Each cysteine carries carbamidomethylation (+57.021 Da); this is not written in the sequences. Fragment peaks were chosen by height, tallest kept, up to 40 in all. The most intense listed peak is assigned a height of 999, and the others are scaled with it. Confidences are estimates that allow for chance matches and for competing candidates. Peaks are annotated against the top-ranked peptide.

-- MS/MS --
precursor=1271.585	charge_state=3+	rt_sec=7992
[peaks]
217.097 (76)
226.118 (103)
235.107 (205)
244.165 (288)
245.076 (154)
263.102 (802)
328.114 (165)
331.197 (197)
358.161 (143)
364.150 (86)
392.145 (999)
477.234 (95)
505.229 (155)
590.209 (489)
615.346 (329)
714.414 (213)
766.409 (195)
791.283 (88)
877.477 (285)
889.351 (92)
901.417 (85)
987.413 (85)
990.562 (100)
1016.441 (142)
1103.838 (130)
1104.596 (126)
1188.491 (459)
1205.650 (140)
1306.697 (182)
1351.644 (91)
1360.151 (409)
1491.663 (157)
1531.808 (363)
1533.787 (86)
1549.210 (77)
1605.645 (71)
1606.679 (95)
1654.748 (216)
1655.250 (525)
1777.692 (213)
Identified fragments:
| m/z | ion |
|---|---|
| 244.165 | y_2 +PK |
| 331.197 | y_3 +S |
| 615.346 | y_6 +GNL |
| 714.414 | y_7 +V |
| 877.477 | y_8 +Y |
| 990.562 | y_9 +L |
| 1104.596 | y_10 +N |
| 1205.650 | y_11 +T |
| 1306.697 | y_12 +T |
| 1531.808 | y_14 +PQ |
| 766.409 | y_14++ |
| 1360.151 | y_26++ |
| 1654.748 | y_31++ |
| 263.102 | b_2 +FD |
| 392.145 | b_3 +E |
| 505.229 | b_4 +L |
| 1351.644 | y_26-NH3++ |
| 235.107 | a_2 |
| 364.150 | a_3 |
| 477.234 | a_4 |
| 226.118 | PQ internal |
| 245.076 | DE internal |
| 328.114 | PDD internal |
| 358.161 | DEL internal |
| 590.209 | PDDFD internal |
| 1655.250 | y_31++ iso1 |
Best hit: FDELPDDFDPSGRPGSFDDGDPQTTNLYVGNLSPK - highly likely
Elemental formula: C167H242N42O61; Theoretical neutral mass: 3811.7126 Da; Explained intensity: 79%; Bond coverage: 14 of 34; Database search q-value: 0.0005; Precursor neutral mass: 3811.733 Da

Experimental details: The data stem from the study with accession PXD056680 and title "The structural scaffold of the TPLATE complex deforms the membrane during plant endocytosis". The sample was taken from Arabidopsis thaliana. The protein sample was treated with trypsin for digestion.